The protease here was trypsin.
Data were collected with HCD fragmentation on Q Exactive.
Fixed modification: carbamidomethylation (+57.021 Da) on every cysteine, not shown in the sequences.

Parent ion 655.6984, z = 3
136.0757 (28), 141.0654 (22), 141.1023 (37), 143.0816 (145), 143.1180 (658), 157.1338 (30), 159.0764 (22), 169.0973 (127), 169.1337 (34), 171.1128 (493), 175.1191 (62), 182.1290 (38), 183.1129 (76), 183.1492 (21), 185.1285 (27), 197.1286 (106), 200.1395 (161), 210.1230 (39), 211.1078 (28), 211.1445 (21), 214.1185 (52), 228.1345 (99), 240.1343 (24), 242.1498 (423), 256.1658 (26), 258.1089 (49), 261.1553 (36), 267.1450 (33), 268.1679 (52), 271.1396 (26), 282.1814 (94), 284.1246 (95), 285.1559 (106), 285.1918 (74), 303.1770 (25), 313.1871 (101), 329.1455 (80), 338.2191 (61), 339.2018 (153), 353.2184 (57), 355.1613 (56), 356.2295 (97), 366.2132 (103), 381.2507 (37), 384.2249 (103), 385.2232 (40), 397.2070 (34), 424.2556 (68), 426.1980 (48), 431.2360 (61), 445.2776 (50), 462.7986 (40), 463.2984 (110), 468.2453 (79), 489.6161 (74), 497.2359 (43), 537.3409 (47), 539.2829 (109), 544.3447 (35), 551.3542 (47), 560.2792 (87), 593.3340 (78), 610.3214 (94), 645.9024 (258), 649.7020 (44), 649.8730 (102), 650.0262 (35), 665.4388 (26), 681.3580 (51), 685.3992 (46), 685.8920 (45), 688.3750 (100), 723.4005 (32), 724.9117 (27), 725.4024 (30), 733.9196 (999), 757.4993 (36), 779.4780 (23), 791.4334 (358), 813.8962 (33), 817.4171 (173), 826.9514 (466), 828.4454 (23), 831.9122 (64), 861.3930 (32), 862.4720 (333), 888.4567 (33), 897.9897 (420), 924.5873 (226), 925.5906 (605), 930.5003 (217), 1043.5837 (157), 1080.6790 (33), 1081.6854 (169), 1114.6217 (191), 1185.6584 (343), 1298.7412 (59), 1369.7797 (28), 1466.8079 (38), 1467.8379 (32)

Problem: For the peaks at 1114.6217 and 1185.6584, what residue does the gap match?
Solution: For a gap of 71.0367, the match is alanine (A), with residue mass 71.0371.

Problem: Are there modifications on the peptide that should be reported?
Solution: No modification to report.

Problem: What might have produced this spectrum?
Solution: GLAAADPAIAALIEKEQQR
Confidence: 99%
Could also be: n/a

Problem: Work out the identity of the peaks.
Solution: 733.9196 [y13++], 143.1180 [a2], 171.1128 [b2], 826.9514 [y15++], 242.1498 [b3], 897.9897 [y17++], 791.4334 [y14++], 1185.6584 [y10], 862.4720 [y16++], 930.5003 [y7], 1114.6217 [y9], 817.4171 [y6], 1043.5837 [y8], 143.0816 [int. AA], 169.0973 [int. PA], 384.2249 [b5], 366.2132 [b5-H2O], 649.8730 [y11++], 313.1871 [b4], 688.3750 [y5], 356.2295 [a5], 284.1246 [int. ADP], 282.1814 [int. PAI], 560.2792 [y4], 329.1455 [int. AAAD], 593.3340 [y10++], 285.1918 [a4], 424.2556 [int. PAIAA], 175.1191 [y1], 431.2360 [y3], 1298.7412 [y11], 353.2184 [int. PAIA], 355.1613 [int. AADP], 214.1185 [int. AAA], 258.1089 [int. EQ], 537.3409 [int. PAIAAL], 685.3992 [y12++], 141.1023 [int. PA-CO], 650.0262 [precursor-NH3+++], 397.2070 [int. DPAI], 725.4024 [y13-NH3++], 157.1338 [int. LA-CO], 1369.7797 [y12], 724.9117 [y13-H2O++], 185.1285 [int. LA], 256.1658 [int. LAA], 303.1770 [y2]
Probable second peptide in the scan: QVGVPALVVALNK [z=2] - 228.1345 [b2], 261.1553 [y2], 285.1559 [b3], 445.2776 [y4], 544.3447 [y5], 924.5873 [y9], 1080.6790 [y11]